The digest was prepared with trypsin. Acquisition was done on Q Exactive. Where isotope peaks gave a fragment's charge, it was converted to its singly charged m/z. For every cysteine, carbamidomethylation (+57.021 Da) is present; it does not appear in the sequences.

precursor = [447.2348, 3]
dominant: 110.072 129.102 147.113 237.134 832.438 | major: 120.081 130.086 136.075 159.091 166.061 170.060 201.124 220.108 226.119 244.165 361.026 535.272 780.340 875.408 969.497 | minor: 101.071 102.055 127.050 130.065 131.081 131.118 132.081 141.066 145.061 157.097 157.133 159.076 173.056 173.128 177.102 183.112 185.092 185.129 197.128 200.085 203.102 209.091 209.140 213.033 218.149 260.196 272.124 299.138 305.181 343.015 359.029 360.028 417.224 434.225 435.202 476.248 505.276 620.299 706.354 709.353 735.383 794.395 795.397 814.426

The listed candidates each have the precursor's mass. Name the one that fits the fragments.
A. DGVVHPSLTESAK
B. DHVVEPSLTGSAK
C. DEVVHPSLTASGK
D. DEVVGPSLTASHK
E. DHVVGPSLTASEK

Chosen: A (DGVVHPSLTESAK). Series b and y, matched ions: 10 for A, 5 for B, 1 for C, 2 for D and 7 for E.

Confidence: 99%
Labelled peaks: 102.055 (immonium E), 110.072 (immonium H), 129.102 (y1-H2O), 130.086 (y1-NH3), 145.061 (a2), 147.113 (y1), 173.056 (b2), 201.124 (y2-NH3), 218.149 (y2), 272.124 (b3), 305.181 (y3), 434.225 (y4), 476.248 (y9-H2O++), 535.272 (y5), 735.383 (y7), 814.426 (y8-H2O), 832.438 (y8), 969.497 (y9)